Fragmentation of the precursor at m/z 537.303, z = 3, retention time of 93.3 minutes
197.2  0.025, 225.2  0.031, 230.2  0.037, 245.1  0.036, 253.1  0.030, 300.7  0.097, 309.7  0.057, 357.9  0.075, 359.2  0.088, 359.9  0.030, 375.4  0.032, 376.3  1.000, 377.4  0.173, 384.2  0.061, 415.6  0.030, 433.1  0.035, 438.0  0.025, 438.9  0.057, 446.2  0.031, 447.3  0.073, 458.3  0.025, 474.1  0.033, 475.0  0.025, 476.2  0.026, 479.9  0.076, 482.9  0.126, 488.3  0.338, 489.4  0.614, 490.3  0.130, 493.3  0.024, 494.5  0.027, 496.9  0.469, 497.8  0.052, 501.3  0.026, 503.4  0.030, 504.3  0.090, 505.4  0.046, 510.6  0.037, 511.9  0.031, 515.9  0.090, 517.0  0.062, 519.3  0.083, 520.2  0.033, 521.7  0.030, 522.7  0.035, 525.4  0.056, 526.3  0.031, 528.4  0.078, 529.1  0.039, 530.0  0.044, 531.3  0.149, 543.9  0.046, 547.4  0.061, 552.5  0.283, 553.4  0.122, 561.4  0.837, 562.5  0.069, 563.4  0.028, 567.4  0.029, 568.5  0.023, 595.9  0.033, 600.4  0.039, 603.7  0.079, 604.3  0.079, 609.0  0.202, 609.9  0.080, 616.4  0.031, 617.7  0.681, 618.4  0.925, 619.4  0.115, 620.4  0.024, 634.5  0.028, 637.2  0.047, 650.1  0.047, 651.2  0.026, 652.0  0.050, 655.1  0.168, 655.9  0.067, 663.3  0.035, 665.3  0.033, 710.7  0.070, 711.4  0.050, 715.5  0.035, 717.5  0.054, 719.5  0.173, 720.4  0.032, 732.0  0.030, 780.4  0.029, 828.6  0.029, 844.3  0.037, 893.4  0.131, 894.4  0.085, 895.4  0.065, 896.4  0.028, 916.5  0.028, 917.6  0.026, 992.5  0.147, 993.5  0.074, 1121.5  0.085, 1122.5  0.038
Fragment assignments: 376.3 = y1 +K[+229.1629], 489.4 = y2 +L, 618.4 = y3 +E, 717.5 = y4 +V, 719.5 = y10²⁺, 780.4 = b7, 893.4 = b8 +L, 992.5 = b9 +V, 496.9 = b9²⁺, 1121.5 = b10 +E, 561.4 = b10²⁺, 617.7 = b11²⁺ +L, 600.4 = y3-H2O, 552.5 = b10-H2O²⁺, 609.0 = b11-H2O²⁺, 359.2 = y1-NH3 or y4²⁺, 531.3 = p-H2O³⁺, 377.4 = y1+i, 490.3 = y2+i, 619.4 = y3+i, 894.4 = b8+i, 993.5 = b9+i, 1122.5 = b10+i
What it could be:
#1 TAQNHPMLVELK[+229.1629], confident, 99%
PTMs: a TMT 6/10/11-plex tag on K12 | Formula: C68[13C]4H121N18[15N]O20S | Explained intensity: 62% | Cleavages seen: 6 of 11 | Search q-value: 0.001 | Protein match: U6 snRNA-associated Sm-like protein LSm4 (LSM4, Q9Y4Z0) | Order not shown by the fragments: T1-A2, Q3-M7

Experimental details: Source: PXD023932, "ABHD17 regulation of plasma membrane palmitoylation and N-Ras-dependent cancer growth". The sample is from Homo sapiens. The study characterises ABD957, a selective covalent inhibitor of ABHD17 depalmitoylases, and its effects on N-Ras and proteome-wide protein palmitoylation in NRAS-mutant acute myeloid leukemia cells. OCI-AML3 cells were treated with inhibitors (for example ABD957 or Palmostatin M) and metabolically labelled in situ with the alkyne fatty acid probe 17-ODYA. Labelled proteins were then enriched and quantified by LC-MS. Sample details: strain: OCI-AML3; material: cells. Protease used: trypsin. Fragmentation used: CID. Fragment masses are of low resolution, good to about 0.5 m/z.